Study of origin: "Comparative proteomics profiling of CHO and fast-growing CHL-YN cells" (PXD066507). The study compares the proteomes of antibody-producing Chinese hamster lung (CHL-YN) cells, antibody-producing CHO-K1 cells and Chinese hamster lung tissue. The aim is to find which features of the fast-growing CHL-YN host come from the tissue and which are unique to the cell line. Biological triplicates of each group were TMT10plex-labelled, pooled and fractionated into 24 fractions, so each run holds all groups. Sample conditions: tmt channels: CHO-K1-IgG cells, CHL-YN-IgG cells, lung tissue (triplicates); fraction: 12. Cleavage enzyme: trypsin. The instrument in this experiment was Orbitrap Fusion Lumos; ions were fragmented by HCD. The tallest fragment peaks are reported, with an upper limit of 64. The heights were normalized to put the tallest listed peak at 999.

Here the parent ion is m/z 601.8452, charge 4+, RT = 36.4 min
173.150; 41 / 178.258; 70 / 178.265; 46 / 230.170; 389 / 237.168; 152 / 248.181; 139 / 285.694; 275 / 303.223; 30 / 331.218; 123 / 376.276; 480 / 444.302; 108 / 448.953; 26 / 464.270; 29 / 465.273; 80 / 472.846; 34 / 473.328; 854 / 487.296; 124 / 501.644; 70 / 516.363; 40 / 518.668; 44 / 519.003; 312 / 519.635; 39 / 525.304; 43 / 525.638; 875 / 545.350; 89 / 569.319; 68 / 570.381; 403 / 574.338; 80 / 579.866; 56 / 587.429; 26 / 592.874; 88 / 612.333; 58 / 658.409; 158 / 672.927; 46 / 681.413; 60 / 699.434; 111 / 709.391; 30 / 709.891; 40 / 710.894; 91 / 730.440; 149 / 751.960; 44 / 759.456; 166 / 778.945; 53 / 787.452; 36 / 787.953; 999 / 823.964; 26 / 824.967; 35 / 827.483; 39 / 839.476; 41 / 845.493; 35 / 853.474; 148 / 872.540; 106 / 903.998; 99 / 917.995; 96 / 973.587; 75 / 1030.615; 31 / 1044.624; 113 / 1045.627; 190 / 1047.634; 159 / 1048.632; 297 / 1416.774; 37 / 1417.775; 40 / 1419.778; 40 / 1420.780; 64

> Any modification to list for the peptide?
Yes, this peptide has a TMT 6/10/11-plex tag on the N-terminus, a TMT 6/10/11-plex tag on K1, a TMT 6/10/11-plex tag on K2 and a TMT 6/10/11-plex tag on K13.

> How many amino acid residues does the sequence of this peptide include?
Number of residues: 13.

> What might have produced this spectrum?
1. (tmt)-K(tmt)K(tmt)SPSEDDMEPPK(tmt): confident, 99%

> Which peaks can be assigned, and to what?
[(230.17, "tag ion"), (237.17, "y2++"), (285.69, "y3++"), (376.28, "y1"), (448.95, "b6+++"), (472.85, "b2++"), (473.33, "y2"), (487.30, "b7+++"), (516.36, "b3++"), (525.64, "b8+++"), (569.32, "b9+++"), (570.38, "y3"), (587.43, "b1"), (612.33, "b10+++"), (672.93, "b6++"), (681.41, "y4-H2O"), (730.44, "b7++"), (778.95, "b8-H2O++"), (787.95, "b8++"), (853.47, "b9++"), (918.00, "b10++")]
Probably co-isolated: (tmt)-TLTGPQK(tmt) (2+, m/z 601.88): b2 444.30, b3 545.35, y4 658.41, y5 759.46, b6 827.48, y6 872.54